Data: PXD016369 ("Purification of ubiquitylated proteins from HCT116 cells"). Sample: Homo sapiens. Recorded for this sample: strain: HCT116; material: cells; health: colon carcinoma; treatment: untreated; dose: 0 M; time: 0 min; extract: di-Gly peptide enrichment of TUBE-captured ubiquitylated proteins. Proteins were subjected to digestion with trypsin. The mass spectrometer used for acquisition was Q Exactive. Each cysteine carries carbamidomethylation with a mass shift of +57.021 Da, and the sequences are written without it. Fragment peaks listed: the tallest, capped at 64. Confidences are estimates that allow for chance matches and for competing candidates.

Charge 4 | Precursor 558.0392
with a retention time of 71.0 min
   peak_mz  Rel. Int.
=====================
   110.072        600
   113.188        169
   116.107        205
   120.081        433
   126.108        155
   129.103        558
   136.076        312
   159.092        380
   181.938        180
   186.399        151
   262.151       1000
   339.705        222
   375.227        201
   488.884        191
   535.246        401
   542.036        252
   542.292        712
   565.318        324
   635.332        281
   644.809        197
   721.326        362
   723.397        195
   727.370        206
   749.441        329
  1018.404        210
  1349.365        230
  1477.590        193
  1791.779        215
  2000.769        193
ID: TLRGHLAKIYAM(+15.99)HWGTDSR
Estimated probability: 0.90
Modified residues: oxidation on M12
Theoretical neutral mass: 2228.1273 Da
Matched intensity: 48%
Backbone bonds with an ion: 6 of 18
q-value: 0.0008
Order not fixed by the main ion series: T1-H5, K8-H13, G15-D17, S18-R19
Peak annotations: 262.151: y2 +SR, 535.246: y5 +GTD, 721.326: y6 +W, 565.318: b5, 339.705: b6^2 +L, 749.441: b7 +A, 375.227: b7^2, 542.036: prec-CH4SO^4, 110.072: imm H, 136.076: imm Y, 159.092: imm W